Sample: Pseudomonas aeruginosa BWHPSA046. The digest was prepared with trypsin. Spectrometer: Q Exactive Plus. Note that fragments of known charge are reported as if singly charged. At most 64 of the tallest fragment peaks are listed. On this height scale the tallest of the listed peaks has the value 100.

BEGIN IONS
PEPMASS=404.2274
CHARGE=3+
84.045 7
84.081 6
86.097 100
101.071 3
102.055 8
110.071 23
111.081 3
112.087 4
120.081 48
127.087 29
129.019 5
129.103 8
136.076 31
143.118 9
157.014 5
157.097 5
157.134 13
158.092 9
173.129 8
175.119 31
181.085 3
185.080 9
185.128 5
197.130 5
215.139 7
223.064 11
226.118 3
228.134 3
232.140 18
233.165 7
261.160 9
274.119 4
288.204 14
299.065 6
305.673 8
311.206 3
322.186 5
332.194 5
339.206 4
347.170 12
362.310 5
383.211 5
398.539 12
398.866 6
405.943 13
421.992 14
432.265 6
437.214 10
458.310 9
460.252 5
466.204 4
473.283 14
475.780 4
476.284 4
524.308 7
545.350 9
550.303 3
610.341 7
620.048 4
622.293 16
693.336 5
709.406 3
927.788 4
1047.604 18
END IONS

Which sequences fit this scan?
YPGALVHGLAGR [99%]

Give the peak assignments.
immonium L/I = 86.097, immonium H = 110.071, immonium R-NH3 = 112.087, immonium Y = 136.076, y1-NH3 = 158.092, y1 = 175.119, int(PGA) = 226.118, y2 = 232.140, y6²⁺ = 305.673, y5 = 473.283, y10²⁺ = 475.780, y10²⁺ iso1 = 476.284, y11²⁺ = 524.308, y6 = 610.341, y7 = 709.406, y11 = 1047.604

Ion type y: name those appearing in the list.
y1, y2, y5, y6, y7, y10 and y11.